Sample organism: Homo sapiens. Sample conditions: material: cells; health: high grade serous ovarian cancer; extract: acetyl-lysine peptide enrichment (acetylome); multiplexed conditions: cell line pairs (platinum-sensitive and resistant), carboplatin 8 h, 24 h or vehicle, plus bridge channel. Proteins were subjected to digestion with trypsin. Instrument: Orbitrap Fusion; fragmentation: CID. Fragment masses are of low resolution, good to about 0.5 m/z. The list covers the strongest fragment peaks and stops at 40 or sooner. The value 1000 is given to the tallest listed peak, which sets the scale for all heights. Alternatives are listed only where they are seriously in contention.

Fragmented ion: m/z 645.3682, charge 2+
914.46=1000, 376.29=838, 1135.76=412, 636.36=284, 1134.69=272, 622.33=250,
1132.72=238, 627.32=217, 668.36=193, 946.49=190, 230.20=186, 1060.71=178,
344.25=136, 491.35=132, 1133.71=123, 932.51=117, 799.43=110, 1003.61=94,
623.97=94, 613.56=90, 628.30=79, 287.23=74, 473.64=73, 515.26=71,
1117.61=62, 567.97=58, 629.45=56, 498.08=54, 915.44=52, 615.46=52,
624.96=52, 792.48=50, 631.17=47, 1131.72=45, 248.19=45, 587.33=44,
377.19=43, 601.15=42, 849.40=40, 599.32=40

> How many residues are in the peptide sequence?
It has 8 residues.

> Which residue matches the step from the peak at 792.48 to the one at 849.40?
With a residue mass of 57.02, glycine (G) matches the gap of 56.92.

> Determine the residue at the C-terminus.
Lysine [K].

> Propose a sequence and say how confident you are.
[TMT6plex]-GGPGK[Acetyl]MDK[TMT6plex] (99%)

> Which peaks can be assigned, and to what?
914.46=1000 b7, 376.29=838 y1, 1135.76=412 unassigned, 636.36=284 p-H2O^2, 1134.69=272 unassigned, 622.33=250 y3,
1132.72=238 unassigned, 627.32=217 unassigned, 668.36=193 b5, 946.49=190 y6, 230.20=186 unassigned, 1060.71=178 unassigned,
344.25=136 b2, 491.35=132 y2, 1133.71=123 unassigned, 932.51=117 unassigned, 799.43=110 b6, 1003.61=94 y7,
623.97=94 unassigned, 613.56=90 unassigned, 628.30=79 unassigned, 287.23=74 b1, 473.64=73 unassigned, 515.26=71 unassigned,
1117.61=62 unassigned, 567.97=58 unassigned, 629.45=56 unassigned, 498.08=54 unassigned, 915.44=52 b7 13C, 615.46=52 unassigned,
624.96=52 unassigned, 792.48=50 y4, 631.17=47 unassigned, 1131.72=45 unassigned, 248.19=45 unassigned, 587.33=44 unassigned,
377.19=43 y1 13C, 601.15=42 unassigned, 849.40=40 y5, 599.32=40 unassigned

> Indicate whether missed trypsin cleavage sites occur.
None present.

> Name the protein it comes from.
RNA-binding protein EWS (EWSR1, Q01844), residues 637 to 644.

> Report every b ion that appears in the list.
b1, b2, b5, b6 and b7.